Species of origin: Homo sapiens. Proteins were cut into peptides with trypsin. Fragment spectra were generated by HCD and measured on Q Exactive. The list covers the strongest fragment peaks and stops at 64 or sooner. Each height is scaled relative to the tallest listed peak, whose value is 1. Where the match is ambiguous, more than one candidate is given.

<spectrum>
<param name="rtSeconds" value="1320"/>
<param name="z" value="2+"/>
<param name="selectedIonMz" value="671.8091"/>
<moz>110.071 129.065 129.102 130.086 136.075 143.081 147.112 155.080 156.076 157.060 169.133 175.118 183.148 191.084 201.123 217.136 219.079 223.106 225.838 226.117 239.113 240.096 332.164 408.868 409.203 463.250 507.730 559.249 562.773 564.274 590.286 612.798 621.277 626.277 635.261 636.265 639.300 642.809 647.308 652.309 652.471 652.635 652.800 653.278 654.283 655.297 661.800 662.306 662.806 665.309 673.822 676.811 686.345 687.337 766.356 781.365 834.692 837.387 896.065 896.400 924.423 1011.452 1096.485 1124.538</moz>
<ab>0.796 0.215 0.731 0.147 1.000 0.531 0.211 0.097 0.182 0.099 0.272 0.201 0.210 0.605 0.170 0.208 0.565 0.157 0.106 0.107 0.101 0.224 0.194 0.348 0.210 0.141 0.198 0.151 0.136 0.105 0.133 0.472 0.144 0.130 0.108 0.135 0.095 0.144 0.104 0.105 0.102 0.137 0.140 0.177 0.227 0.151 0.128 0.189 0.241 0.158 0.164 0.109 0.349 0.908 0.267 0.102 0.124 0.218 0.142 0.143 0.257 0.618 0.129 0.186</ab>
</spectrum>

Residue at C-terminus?
Residue: lysine (K).

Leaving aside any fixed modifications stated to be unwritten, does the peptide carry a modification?
Negative.

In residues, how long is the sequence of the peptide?
Its length is 14 residues.

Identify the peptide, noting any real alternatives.
SMISSATSDTGSAK
Conf.: 99%
Next best: none close

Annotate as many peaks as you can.
129.102 [y1-H2O], 1011.452 [y11], 191.084 [a2], 219.079 [b2], 766.356 [y8], 924.423 [y10], 662.806 [precursor-H2O^2+], 837.387 [y9], 147.112 [y1], 332.164 [b3], 1124.538 [y12], 201.123 [y2-NH3], 665.309 [y7], 559.249 [b6-H2O], 130.086 [y1-NH3], 463.250 [y5], 562.773 [y12^2+]

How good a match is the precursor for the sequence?
-3.4 ppm, based on a calculated m/z of 671.8114.

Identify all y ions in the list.
y1, y5, y7, y8, y9, y10, y11 and y12.

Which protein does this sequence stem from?
Protein polybromo-1 (PBRM1, Q86U86), residues 498 to 511.

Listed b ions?
b2 and b3.